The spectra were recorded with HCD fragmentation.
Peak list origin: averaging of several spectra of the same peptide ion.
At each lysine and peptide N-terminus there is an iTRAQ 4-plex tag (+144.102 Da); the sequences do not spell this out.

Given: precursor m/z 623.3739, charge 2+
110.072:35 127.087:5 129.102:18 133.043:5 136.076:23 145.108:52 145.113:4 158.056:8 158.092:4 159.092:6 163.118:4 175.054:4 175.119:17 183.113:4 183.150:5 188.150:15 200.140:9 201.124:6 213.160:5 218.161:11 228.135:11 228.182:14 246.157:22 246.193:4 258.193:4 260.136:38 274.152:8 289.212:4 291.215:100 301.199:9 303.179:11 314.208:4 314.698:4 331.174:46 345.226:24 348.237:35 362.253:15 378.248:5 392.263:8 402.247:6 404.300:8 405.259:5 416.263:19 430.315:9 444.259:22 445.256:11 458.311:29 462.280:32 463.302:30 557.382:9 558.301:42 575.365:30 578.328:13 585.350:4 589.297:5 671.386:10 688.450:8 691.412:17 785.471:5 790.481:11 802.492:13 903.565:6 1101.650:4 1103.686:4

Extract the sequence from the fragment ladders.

The 2+ precursor ion, m/z 623.3739, has neutral mass 1244.733 Da.

With water plus a proton (19.018) as the starting point, the y ladder from the C-terminus reads:
y1 291.215: +272.197 = K(+144.10)
y2 348.237: +57.022 = G
y3 462.280: +114.043 = N
y4 575.365: +113.085 = L/I
y5 688.450: +113.085 = L/I
y6 802.492: +114.042 = N
From the last y ion up to MH+: 443.25 = a gap that may be L/I + W, after taking off the terminal +144.10 (this step gives no order)

Beginning at a proton (1.007), read the b ions from the N-terminus:
b1 260.136: +259.129 = D with the terminal +144.10
b2 331.174: +71.038 = A
b3 444.259: +113.085 = L/I
b4 558.301: +114.042 = N
b5 671.386: +113.085 = L/I

With a calculated mass of 1244.733 Da, DAINILNGK is the matched peptide. Caveat: nothing in these steps tells L from I.

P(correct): 99%
Fragment annotation: 291.215 is y1, 348.237 is y2, 462.280 is y3, 575.365 is y4, 688.450 is y5, 802.492 is y6, 260.136 is b1, 331.174 is b2, 444.259 is b3, 558.301 is b4, 671.386 is b5, 445.256 is y3-NH3, 785.471 is y6-NH3, 303.179 is a2, 416.263 is a3, 200.140 is internal IN-CO, 228.135 is internal IN, 145.108 is cleaved tag